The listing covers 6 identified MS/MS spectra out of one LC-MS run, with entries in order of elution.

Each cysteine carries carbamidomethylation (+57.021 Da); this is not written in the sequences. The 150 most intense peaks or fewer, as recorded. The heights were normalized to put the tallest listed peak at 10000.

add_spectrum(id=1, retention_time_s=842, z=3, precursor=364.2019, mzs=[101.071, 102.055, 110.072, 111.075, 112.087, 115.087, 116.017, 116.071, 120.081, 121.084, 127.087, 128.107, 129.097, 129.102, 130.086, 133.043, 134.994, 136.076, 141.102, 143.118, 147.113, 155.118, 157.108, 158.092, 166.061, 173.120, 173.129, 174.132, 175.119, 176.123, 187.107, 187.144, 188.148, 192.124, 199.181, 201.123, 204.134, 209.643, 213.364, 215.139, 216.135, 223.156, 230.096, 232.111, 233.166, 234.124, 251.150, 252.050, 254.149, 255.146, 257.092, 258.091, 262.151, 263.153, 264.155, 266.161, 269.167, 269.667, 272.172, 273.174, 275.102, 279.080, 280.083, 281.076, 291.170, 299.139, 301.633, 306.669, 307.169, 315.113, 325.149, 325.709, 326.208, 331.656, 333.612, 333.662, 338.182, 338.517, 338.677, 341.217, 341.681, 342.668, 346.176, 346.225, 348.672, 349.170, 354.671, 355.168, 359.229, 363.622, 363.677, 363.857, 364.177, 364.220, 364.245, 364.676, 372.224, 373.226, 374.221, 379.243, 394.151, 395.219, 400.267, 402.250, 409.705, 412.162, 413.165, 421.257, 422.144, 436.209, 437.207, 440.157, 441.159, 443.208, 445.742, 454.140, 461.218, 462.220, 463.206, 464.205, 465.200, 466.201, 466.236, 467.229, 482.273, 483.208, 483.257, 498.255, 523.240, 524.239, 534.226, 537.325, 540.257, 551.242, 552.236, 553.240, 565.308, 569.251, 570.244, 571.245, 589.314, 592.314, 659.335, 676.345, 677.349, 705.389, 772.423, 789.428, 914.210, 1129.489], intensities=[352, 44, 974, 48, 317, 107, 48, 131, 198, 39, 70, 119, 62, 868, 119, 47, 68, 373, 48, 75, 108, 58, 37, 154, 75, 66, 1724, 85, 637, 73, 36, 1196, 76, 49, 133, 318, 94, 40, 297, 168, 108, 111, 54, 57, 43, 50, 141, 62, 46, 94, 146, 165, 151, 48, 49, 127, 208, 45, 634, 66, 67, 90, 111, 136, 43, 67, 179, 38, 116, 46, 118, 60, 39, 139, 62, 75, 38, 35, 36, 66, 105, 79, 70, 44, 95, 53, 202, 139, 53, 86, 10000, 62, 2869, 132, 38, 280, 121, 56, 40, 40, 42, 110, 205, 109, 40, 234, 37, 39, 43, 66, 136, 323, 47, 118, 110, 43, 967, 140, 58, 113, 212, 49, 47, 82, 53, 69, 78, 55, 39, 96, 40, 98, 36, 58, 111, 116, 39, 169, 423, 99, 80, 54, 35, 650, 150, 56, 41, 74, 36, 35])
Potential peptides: {"TVTLSKPCGK": 0.99}
Monoisotopic mass: 1089.5852 Da; Mass error: -1.2 ppm
Ions assigned: 129.102 (y1-H2O); 130.086 (y1-NH3); 133.043 (imm(C(cam))); 147.113 (y1); 173.129 (a2); 174.132 (a2 iso1); 187.107 (y2-NH3); 201.123 (b2); 204.134 (y2); 315.113 (int PCG); 338.677 (y6++); 395.219 (y7++); 443.208 (y4-H2O); 445.742 (y8++); 461.218 (y4); 462.220 (y4 iso1); 589.314 (y5); 676.345 (y6); 677.349 (y6 iso1); 789.428 (y7)

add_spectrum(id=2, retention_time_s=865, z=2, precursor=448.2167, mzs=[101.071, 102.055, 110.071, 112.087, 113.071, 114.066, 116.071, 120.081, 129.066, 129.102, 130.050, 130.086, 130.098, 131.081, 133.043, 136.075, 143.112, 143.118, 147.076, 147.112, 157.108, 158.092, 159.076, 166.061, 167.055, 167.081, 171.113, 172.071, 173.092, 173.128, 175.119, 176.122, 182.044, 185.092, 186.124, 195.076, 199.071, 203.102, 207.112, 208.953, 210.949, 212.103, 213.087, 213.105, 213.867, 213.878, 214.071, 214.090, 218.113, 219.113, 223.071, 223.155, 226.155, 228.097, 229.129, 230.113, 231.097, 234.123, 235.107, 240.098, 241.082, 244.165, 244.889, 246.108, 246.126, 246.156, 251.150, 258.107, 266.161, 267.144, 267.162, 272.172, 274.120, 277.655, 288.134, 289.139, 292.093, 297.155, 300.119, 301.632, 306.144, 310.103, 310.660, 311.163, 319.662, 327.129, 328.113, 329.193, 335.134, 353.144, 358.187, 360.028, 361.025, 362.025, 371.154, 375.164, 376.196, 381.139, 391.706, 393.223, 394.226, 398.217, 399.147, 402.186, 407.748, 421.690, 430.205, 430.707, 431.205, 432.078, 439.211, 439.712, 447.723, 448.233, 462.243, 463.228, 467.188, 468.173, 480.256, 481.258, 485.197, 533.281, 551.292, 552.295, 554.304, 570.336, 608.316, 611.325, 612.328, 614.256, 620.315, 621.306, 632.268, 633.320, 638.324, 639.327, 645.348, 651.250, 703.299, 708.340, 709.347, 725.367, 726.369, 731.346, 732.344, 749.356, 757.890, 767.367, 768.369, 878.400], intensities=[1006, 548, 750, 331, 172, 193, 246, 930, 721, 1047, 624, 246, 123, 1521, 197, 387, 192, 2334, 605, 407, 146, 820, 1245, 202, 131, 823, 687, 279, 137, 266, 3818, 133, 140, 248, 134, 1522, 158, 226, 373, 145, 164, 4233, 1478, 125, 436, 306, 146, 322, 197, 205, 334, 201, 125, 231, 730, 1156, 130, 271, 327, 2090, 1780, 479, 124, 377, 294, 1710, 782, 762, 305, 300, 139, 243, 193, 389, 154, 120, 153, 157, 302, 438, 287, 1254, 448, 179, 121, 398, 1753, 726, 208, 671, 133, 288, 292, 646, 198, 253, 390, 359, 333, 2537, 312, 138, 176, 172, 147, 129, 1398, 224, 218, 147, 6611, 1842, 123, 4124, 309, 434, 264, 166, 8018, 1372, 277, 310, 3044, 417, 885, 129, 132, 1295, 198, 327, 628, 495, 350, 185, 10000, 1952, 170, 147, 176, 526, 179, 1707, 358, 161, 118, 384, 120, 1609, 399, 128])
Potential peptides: {"QESASFAR": 0.99}
Monoisotopic mass: 894.4195 Da; Mass error: -0.8 ppm
Ions assigned: 101.071 (a1); 102.055 (imm(E)); 112.087 (imm(R-NH3)); 120.081 (imm(F)); 131.081 (int SA-CO); 157.108 (y1-H2O); 158.092 (y1-NH3); 159.076 (int SA); 175.119 (y1); 176.122 (y1 iso1); 207.112 (int SF-CO); 219.113 (int FA); 228.097 (int SAS-H2O); 229.129 (y2-NH3); 230.113 (a2); 235.107 (int SF); 240.098 (b2-H2O); 241.082 (b2-NH3); 246.108 (int SAS); 246.156 (y2); 258.107 (b2); 267.144 (y5-H2O++); 288.134 (int ASF-H2O); 306.144 (int ASF); 310.660 (y6-H2O++); 311.163 (y6-H2O++ iso1); 319.662 (y6++); 327.129 (b3-H2O); 328.113 (b3-NH3); 376.196 (y3-NH3); 393.223 (y3); 394.226 (y3 iso1); 399.147 (b4-NH3); 439.211 (prec-H2O++); 439.712 (prec-H2O++ iso1); 462.243 (y4-H2O); 463.228 (y4-NH3); 480.256 (y4); 481.258 (y4 iso1); 485.197 (b5-H2O); 533.281 (y5-H2O); 551.292 (y5); 552.295 (y5 iso1); 620.315 (y6-H2O); 632.268 (b6-H2O); 638.324 (y6); 639.327 (y6 iso1); 703.299 (b7-H2O); 749.356 (y7-H2O); 767.367 (y7); 768.369 (y7 iso1)
Looks chimeric with: GLNGPQGPR [z=2] - 171.113 (b2); 272.172 (y2); 329.193 (y3); 554.304 (y5); 611.325 (y6); 725.367 (y7)

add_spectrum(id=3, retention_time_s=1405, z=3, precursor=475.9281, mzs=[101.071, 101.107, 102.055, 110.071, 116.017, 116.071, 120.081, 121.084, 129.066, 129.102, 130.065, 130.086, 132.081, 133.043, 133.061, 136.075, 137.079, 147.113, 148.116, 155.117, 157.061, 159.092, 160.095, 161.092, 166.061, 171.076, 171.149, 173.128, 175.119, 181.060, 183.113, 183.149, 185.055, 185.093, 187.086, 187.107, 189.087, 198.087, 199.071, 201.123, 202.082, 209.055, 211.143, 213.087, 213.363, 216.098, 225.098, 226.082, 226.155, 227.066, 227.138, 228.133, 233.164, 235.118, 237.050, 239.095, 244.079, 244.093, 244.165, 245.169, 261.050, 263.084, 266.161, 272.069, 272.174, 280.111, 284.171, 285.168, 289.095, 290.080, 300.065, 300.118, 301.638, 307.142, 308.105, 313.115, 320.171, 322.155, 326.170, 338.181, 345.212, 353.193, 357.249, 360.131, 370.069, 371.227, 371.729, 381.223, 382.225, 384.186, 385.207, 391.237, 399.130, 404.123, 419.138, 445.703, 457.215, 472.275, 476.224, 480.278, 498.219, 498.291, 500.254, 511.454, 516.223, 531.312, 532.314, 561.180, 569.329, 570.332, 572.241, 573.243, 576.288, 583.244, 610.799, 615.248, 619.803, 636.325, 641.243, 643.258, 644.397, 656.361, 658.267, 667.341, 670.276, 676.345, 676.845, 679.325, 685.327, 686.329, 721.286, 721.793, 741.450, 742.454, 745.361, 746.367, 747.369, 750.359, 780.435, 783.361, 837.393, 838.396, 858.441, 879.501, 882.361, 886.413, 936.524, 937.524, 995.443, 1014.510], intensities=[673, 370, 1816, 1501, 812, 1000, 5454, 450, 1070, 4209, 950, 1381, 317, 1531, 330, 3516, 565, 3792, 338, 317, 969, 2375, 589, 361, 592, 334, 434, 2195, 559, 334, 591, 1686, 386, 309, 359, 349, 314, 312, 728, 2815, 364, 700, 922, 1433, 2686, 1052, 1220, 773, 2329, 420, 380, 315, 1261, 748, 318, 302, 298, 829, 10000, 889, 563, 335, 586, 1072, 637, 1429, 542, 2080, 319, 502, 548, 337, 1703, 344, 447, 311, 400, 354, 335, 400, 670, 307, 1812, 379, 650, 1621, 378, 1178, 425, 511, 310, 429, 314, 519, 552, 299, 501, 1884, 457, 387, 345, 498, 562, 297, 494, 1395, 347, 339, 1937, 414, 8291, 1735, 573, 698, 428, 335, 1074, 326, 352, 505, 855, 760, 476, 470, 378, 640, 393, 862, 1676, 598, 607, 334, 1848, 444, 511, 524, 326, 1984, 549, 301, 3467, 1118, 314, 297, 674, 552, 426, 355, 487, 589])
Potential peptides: {"RGNEDIPISVTPK": 0.99}
Monoisotopic mass: 1424.7623 Da; Mass error: +0.1 ppm
Ions assigned: 101.107 (imm(K)); 102.055 (imm(E)); 129.102 (y1-H2O); 130.086 (y1-NH3); 147.113 (y1); 148.116 (y1 iso1); 226.155 (y2-H2O); 227.138 (y2-NH3); 244.165 (y2); 245.169 (y2 iso1); 266.161 (y5++); 326.170 (int DIP); 345.212 (y3); 371.227 (y7++); 371.729 (y7++ iso1); 385.207 (int SVTP); 457.215 (b4); 498.291 (int PISVT); 531.312 (y5); 532.314 (y5 iso1); 572.241 (b5); 573.243 (b5 iso1); 644.397 (y6); 685.327 (b6); 686.329 (b6 iso1); 741.450 (y7); 742.454 (y7 iso1)

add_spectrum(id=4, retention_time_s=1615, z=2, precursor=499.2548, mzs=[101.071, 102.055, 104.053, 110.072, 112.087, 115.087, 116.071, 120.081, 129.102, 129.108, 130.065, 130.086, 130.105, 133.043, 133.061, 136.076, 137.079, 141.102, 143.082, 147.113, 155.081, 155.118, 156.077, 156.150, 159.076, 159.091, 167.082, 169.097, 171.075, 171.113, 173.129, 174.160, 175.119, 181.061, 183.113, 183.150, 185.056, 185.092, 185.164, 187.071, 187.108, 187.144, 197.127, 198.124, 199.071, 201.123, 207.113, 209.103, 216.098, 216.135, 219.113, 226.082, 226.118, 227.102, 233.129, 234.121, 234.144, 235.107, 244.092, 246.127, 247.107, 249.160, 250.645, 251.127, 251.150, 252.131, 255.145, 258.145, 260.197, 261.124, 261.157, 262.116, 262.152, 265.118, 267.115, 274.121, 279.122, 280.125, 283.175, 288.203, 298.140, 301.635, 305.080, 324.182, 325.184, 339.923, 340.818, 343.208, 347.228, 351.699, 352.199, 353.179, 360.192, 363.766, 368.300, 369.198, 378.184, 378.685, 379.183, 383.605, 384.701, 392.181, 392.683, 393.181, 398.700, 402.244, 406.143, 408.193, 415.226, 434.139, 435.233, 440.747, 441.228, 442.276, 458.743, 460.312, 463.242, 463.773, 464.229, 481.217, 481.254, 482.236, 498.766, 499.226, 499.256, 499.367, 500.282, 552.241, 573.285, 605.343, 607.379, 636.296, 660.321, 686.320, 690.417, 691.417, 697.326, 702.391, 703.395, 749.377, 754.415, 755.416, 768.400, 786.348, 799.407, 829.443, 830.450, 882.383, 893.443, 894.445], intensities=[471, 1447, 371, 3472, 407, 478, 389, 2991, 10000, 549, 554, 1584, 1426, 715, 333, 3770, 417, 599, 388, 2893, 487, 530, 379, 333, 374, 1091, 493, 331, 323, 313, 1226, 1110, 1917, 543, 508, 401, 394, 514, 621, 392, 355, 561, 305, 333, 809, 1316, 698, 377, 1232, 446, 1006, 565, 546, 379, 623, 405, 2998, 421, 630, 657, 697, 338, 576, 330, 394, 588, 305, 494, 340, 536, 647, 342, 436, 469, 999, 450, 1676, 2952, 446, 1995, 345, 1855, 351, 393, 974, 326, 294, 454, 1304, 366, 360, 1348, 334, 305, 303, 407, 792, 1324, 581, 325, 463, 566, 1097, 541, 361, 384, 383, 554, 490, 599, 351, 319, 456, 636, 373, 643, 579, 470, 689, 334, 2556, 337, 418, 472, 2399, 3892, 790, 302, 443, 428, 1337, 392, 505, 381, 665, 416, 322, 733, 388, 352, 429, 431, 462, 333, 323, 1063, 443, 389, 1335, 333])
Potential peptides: {"NEM(ox)FLISK": 0.99}
Monoisotopic mass: 996.4950 Da; Mass error: +0.0 ppm; Taxon: Xenopus laevis
Ions assigned: 102.055 (imm(E)); 104.053 (imm(M)); 120.081 (imm(F)); 129.102 (y1-H2O); 130.086 (y1-NH3); 147.113 (y1); 216.098 (a2); 216.135 (y2-H2O); 226.082 (b2-H2O); 234.144 (y2); 244.092 (b2); 347.228 (y3); 369.198 (y6-NH3++); 460.312 (y4); 499.256 (prec++); 607.379 (y5); 690.417 (y6-CH4SO); 691.417 (y6-CH4SO iso1); 754.415 (y6)

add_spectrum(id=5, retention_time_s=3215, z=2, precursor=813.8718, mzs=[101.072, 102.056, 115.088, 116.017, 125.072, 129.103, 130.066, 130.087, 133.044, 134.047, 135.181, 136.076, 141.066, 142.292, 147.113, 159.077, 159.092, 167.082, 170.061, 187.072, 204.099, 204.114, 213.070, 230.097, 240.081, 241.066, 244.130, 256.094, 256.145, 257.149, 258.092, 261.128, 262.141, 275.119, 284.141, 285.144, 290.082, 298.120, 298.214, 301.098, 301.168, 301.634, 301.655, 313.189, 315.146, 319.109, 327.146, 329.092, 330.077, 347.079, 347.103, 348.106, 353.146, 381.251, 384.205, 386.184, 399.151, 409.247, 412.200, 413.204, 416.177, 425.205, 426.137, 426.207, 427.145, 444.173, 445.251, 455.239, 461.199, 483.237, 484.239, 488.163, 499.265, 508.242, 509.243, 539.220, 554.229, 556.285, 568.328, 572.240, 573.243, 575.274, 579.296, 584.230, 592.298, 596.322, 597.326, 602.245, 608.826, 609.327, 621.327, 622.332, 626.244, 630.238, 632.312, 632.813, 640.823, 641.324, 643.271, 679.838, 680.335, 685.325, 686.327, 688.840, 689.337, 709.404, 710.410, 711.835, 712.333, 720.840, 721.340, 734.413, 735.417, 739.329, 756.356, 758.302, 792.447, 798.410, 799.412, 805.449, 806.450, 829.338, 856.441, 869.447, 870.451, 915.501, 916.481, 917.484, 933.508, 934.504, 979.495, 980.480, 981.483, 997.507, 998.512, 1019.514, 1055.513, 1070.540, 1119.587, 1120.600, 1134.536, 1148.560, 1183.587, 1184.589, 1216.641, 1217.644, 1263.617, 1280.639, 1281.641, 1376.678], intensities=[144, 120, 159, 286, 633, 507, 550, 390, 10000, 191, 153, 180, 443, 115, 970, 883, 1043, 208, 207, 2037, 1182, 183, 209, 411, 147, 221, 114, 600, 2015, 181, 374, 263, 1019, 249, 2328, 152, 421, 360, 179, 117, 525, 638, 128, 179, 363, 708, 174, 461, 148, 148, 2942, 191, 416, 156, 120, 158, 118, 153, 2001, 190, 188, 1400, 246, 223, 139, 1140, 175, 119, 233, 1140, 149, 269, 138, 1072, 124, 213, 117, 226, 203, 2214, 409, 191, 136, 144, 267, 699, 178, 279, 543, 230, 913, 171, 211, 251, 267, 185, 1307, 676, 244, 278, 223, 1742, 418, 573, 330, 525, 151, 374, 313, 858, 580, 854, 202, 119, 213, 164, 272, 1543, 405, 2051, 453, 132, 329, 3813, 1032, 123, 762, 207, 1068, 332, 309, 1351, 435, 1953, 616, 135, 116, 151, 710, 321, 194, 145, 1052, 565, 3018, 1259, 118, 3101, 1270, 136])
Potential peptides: {"GECPWQALLM(ox)YDK": 0.99}
Monoisotopic mass: 1625.7218 Da; Mass error: +4.5 ppm
Ions assigned: 101.072 (imm(Q)); 102.056 (imm(E)); 129.103 (y1-H2O); 130.087 (y1-NH3); 133.044 (imm(C(cam))); 134.047 (imm(C(cam)) iso1); 136.076 (imm(Y)); 147.113 (y1); 159.077 (a2); 159.092 (imm(W)); 187.072 (b2); 230.097 (int CP-CO); 244.130 (y2-H2O); 256.145 (int PW-CO); 257.149 (int PW-CO iso1); 258.092 (int CP); 261.128 (int LM(ox)); 262.141 (y2); 284.141 (int PW); 285.144 (int PW iso1); 290.082 (int EC); 298.214 (int ALL); 313.189 (int QAL); 315.146 (int WQ); 319.109 (a3); 329.092 (b3-H2O); 347.103 (b3); 348.106 (b3 iso1); 386.184 (int WQA); 412.200 (int PWQ); 413.204 (int PWQ iso1); 425.205 (y3); 426.137 (int M(ox)YD); 426.207 (y3 iso1); 427.145 (int M(ox)YD iso1); 444.173 (int CPW); 445.251 (int ALLM(ox)); 483.237 (int PWQA); 484.239 (int PWQA iso1); 499.265 (int WQAL); 508.242 (y4-CH4SO); 509.243 (y4-CH4SO iso1); 539.220 (int LM(ox)YD); 554.229 (y4-H2O); 572.240 (y4); 573.243 (y4 iso1); 592.298 (y9++); 596.322 (int PWQAL); 597.326 (int PWQAL iso1); 602.245 (a5); 608.826 (y10-CH4SO++); 609.327 (y10-CH4SO++ iso1); 621.327 (y5-CH4SO); 622.332 (y5-CH4SO iso1); 630.238 (b5); 632.312 (y10-NH3++); 632.813 (y10-NH3++ iso1); 640.823 (y10++); 641.324 (y10++ iso1); 685.325 (y5); 686.327 (y5 iso1); 688.840 (y11-CH4SO++); 689.337 (y11-CH4SO++ iso1); 709.404 (int PWQALL); 710.410 (int PWQALL iso1); 711.835 (y11-H2O++); 712.333 (y11-H2O++ iso1); 720.840 (y11++); 721.340 (y11++ iso1); 734.413 (y6-CH4SO); 735.417 (y6-CH4SO iso1); 758.302 (b6); 798.410 (y6); 799.412 (y6 iso1); 805.449 (y7-CH4SO); 806.450 (y7-CH4SO iso1); 829.338 (b7); 869.447 (y7); 870.451 (y7 iso1); 933.508 (y8-CH4SO); 934.504 (y8-CH4SO iso1); 979.495 (y8-H2O); 980.480 (y8-NH3); 981.483 (y8-NH3 iso1); 997.507 (y8); 998.512 (y8 iso1); 1119.587 (y9-CH4SO); 1120.600 (y9-CH4SO iso1); 1183.587 (y9); 1184.589 (y9 iso1); 1216.641 (y10-CH4SO); 1217.644 (y10-CH4SO iso1); 1263.617 (y10-NH3); 1280.639 (y10); 1281.641 (y10 iso1); 1376.678 (y11-CH4SO)

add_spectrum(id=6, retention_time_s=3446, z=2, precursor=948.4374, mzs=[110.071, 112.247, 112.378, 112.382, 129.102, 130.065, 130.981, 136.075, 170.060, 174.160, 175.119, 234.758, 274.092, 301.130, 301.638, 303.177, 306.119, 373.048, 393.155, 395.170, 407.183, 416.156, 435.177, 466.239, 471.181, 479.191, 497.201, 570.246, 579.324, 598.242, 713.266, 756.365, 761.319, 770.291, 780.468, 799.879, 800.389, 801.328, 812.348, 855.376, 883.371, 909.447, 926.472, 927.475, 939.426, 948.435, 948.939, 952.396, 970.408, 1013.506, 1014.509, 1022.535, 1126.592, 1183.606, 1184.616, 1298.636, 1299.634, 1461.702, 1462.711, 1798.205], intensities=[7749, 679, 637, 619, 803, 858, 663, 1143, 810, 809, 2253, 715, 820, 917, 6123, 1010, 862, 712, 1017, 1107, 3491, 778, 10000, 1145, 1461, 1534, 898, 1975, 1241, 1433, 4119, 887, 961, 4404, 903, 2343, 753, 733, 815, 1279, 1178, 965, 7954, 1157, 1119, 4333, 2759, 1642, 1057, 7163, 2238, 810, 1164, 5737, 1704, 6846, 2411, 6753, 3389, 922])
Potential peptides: {"(pyro)-QWHYDGLSPSYLYQR": 0.99}
Monoisotopic mass: 1894.8638 Da; Mass error: -1.9 ppm
Ions assigned: 110.071 (imm(H)); 136.075 (imm(Y)); 175.119 (y1); 301.130 (int HY); 303.177 (y2); 407.183 (a3); 416.156 (int HYD); 435.177 (b3); 466.239 (y3); 570.246 (a4); 579.324 (y4); 598.242 (b4); 713.266 (b5); 770.291 (b6); 799.879 (y13++); 855.376 (a7); 883.371 (b7); 909.447 (y7-NH3); 926.472 (y7); 927.475 (y7 iso1); 939.426 (prec-H2O++); 948.435 (prec++); 948.939 (prec++ iso1); 952.396 (b8-H2O); 970.408 (b8); 1013.506 (y8); 1014.509 (y8 iso1); 1126.592 (y9); 1183.606 (y10); 1184.616 (y10 iso1); 1298.636 (y11); 1299.634 (y11 iso1); 1461.702 (y12); 1462.711 (y12 iso1)

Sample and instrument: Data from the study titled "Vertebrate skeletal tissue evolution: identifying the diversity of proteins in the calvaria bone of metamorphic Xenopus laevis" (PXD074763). Sample source (organism): Xenopus laevis. The study characterises the protein composition of calvaria (frontoparietal) bone from metamorphic Xenopus laevis tadpoles, to compare variation between sister proteins produced by gene duplication. Bone matrix proteins were extracted sequentially with guanidine (E1) and then EDTA (E2) and analysed by shotgun proteomics. Recorded for this sample: material: calvaria bone (frontoparietal); time: stage NF60 (metamorphic tadpole). Proteolysis: trypsin. MS instrument: Q Exactive HF-X | fragmentation: HCD.